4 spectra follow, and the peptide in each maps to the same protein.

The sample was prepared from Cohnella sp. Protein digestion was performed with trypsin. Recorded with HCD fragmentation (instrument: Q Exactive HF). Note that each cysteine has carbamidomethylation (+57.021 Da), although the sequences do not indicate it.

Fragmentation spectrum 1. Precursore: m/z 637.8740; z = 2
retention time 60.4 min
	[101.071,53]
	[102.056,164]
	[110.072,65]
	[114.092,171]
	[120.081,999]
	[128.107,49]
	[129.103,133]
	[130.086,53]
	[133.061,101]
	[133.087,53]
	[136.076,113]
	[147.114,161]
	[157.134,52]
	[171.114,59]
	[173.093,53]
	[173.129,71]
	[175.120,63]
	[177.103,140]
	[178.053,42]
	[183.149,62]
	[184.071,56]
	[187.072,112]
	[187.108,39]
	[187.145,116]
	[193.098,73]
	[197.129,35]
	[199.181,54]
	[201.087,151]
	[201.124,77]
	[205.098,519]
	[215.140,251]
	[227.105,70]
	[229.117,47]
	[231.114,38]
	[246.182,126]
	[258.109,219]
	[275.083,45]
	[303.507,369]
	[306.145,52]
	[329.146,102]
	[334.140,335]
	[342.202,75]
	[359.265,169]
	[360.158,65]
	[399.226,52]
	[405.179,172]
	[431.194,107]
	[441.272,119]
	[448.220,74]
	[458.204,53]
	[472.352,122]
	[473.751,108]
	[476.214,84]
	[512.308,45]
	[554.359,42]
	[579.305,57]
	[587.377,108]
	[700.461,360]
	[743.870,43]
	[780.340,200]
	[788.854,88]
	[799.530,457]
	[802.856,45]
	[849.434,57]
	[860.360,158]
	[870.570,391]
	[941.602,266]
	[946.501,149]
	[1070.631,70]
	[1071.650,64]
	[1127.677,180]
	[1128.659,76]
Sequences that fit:
- FGEAAVLDIIVK (confidence 99%)
Peaks accounted for: [(102.056, "Imm-E"), (120.081, "Imm-F"), (129.103, "y1-H2O"), (130.086, "y1-NH3"), (147.114, "y1"), (171.114, "internal AV"), (173.093, "internal EA-CO"), (177.103, "a2"), (187.072, "internal GE"), (201.087, "internal EA"), (201.124, "internal LD-CO"), (205.098, "b2"), (229.117, "internal LD"), (246.182, "y2"), (258.109, "internal GEA"), (306.145, "a3"), (329.146, "internal GEAA"), (334.140, "b3"), (342.202, "internal LDI"), (359.265, "y3"), (399.226, "internal AVLD"), (405.179, "b4"), (441.272, "internal VLDI"), (448.220, "a5"), (458.204, "b5-H2O"), (472.352, "y4"), (476.214, "b5"), (587.377, "y5"), (700.461, "y6"), (799.530, "y7"), (870.570, "y8"), (941.602, "y9"), (1070.631, "y10"), (1127.677, "y11")]

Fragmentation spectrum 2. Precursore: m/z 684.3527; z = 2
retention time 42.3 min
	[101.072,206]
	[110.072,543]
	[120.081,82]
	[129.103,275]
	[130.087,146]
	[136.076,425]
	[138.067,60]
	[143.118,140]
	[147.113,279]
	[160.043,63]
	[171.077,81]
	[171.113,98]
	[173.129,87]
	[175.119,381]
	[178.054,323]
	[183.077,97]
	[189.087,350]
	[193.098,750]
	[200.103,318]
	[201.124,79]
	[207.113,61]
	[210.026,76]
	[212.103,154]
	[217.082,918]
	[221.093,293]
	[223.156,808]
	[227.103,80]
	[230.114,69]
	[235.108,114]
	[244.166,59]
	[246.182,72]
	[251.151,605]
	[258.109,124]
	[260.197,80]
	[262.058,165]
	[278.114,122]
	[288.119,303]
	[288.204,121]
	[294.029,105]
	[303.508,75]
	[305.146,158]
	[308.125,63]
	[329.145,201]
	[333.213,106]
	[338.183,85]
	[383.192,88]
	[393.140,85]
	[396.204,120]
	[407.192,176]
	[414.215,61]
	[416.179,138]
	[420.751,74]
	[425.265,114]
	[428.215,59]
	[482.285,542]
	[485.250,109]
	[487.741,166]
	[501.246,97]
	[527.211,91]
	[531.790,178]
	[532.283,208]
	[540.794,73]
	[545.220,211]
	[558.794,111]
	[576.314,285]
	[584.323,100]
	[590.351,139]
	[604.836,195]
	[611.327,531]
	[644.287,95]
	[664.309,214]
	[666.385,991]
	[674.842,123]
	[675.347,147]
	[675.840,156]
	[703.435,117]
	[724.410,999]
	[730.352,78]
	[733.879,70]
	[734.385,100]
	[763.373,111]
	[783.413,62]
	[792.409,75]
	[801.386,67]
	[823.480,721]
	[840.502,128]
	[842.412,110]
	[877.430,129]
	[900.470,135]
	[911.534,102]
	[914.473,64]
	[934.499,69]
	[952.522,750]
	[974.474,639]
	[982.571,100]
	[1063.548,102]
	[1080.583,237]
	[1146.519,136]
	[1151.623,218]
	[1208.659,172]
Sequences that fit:
- SEAQEVLEGHLR (confidence 99%)
Peaks accounted for: [(101.072, "Imm-Q"), (110.072, "Imm-H"), (175.119, "y1"), (189.087, "a2"), (200.103, "internal AQ"), (217.082, "b2"), (230.114, "internal QE-CO"), (258.109, "internal QE"), (288.119, "b3"), (288.204, "y2"), (329.145, "internal EAQ"), (416.179, "b4"), (425.265, "y3"), (428.215, "internal AQEV"), (482.285, "y4"), (527.211, "b5-H2O"), (531.790, "y9-H2O^2"), (532.283, "y9-NH3^2"), (540.794, "y9^2"), (545.220, "b5"), (576.314, "y10^2"), (611.327, "y5"), (644.287, "b6"), (675.347, "precursor-H2O^2"), (675.840, "precursor-NH3^2"), (724.410, "y6"), (823.480, "y7"), (952.522, "y8"), (1063.548, "y9-NH3"), (1080.583, "y9"), (1151.623, "y10")]
Further peaks fit a co-eluting peptide: HIYAVGSNPEAAHLSGISVK/3 at m/z 684.03, with y1 147.113, y2 246.182, b2 251.151, y3 333.213, b3 414.215, b4 485.250, b5 584.323, y6 590.351, y7 703.435, y8 840.502, b8 842.412, y9 911.534, y10 982.571, y12 1208.659

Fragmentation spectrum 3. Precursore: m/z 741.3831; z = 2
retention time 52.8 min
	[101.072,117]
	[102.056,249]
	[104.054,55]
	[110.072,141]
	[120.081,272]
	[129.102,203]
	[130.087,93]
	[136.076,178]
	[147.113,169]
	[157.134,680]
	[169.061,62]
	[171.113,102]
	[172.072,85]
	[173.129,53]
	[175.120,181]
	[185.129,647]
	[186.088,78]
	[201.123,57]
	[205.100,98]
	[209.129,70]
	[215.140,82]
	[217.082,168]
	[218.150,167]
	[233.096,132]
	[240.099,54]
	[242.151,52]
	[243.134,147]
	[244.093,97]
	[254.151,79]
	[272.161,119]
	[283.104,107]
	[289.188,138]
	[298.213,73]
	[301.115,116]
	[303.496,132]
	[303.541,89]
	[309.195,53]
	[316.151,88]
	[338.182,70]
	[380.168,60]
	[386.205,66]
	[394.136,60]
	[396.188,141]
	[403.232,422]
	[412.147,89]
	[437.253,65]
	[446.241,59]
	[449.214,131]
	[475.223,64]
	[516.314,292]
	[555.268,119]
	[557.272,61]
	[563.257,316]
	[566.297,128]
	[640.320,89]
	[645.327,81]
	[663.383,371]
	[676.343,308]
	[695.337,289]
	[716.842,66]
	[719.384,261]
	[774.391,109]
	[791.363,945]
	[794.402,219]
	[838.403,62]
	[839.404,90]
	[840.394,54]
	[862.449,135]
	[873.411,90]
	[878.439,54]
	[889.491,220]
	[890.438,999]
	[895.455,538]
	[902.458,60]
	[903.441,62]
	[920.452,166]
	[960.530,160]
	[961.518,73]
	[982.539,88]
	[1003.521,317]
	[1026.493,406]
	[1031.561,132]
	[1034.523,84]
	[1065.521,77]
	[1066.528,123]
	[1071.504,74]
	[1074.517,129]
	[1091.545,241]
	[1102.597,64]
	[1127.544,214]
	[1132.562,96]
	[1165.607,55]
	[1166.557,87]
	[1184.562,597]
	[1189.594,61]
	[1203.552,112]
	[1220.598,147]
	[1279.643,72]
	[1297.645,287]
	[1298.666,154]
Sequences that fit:
- AILGTMTVEEVYR (confidence 90%)
Peaks accounted for: [(102.056, "Imm-E"), (104.054, "Imm-M"), (136.076, "Imm-Y"), (157.134, "a2"), (175.120, "y1"), (185.129, "b2"), (254.151, "internal LGT-H2O"), (272.161, "internal LGT"), (298.213, "b3"), (338.182, "y2"), (437.253, "y3"), (555.268, "y9-H2O^2"), (566.297, "y4"), (640.320, "y11-H2O^2"), (695.337, "y5"), (794.402, "y6"), (895.455, "y7"), (1026.493, "y8"), (1127.544, "y9"), (1166.557, "y10-H2O"), (1184.562, "y10"), (1279.643, "y11-H2O"), (1297.645, "y11")]

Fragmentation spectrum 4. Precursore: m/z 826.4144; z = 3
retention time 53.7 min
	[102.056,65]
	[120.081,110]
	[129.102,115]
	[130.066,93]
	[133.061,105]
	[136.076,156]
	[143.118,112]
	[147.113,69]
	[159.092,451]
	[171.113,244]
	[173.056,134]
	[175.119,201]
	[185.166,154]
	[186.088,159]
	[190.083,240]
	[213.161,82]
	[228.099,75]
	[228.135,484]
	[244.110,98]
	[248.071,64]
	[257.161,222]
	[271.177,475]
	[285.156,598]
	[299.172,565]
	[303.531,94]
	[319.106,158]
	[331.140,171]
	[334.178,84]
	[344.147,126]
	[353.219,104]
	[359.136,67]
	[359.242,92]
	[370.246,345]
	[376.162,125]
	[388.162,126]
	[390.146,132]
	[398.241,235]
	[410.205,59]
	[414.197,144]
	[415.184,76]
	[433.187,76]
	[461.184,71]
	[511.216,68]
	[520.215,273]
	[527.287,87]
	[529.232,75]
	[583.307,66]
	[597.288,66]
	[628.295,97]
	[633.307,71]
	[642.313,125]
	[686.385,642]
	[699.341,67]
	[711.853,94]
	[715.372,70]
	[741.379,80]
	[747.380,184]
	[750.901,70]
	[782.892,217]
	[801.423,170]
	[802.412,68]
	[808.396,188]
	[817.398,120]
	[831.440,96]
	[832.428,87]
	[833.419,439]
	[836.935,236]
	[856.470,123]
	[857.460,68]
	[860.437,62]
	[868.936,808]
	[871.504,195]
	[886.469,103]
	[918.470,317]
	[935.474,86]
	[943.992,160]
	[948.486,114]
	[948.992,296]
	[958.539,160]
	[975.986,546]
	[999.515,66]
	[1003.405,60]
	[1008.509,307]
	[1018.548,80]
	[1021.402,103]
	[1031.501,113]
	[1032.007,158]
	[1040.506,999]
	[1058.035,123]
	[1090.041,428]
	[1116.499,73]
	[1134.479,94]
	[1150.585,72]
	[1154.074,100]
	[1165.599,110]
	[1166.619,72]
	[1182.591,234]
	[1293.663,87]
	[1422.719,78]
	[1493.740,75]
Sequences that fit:
- IGGAVEDVATAAEQFM(ox)GKPTEALR (confidence 90%)
Peaks accounted for: [(102.056, "Imm-E"), (120.081, "Imm-F"), (143.118, "a2"), (171.113, "b2"), (175.119, "y1"), (186.088, "internal GGA"), (228.135, "b3"), (271.177, "y2-NH3"), (285.156, "internal GGAV"), (299.172, "b4"), (344.147, "internal VED"), (359.242, "y3"), (370.246, "a5"), (398.241, "b5"), (415.184, "internal AVED"), (527.287, "b6"), (583.307, "y10^2"), (642.313, "b7"), (686.385, "y6"), (711.853, "y12^2"), (715.372, "y13-CH4SO^2"), (741.379, "b8"), (747.380, "y13^2"), (750.901, "y14-CH4SO^2"), (782.892, "y14^2"), (801.423, "y15-CH4SO^2"), (833.419, "y15^2"), (836.935, "y16-CH4SO^2"), (868.936, "y16^2"), (871.504, "y8"), (886.469, "y17-CH4SO^2"), (918.470, "y17^2"), (943.992, "y18-CH4SO^2"), (975.986, "y18^2"), (1008.509, "y19-CH4SO^2"), (1018.548, "y9"), (1031.501, "y19-H2O^2"), (1032.007, "y19-NH3^2"), (1040.506, "y19^2"), (1058.035, "y20-CH4SO^2"), (1090.041, "y20^2"), (1150.585, "y23-CH4SO^2"), (1154.074, "y22^2"), (1165.599, "y10"), (1182.591, "y23^2"), (1293.663, "y11"), (1422.719, "y12"), (1493.740, "y13")]

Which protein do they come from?
Flotillin family protein (KB449_15910, A0ABT6TI35, Cohnella hashimotonis).

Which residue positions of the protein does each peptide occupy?
IGGAVEDVATAAEQFMGKPTEALR (111-134), SEAQEVLEGHLR (135-146), AILGTMTVEEVYR (147-159), FGEAAVLDIIVK (407-418).

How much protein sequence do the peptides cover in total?
That is 61 of 514 residues, so 12%.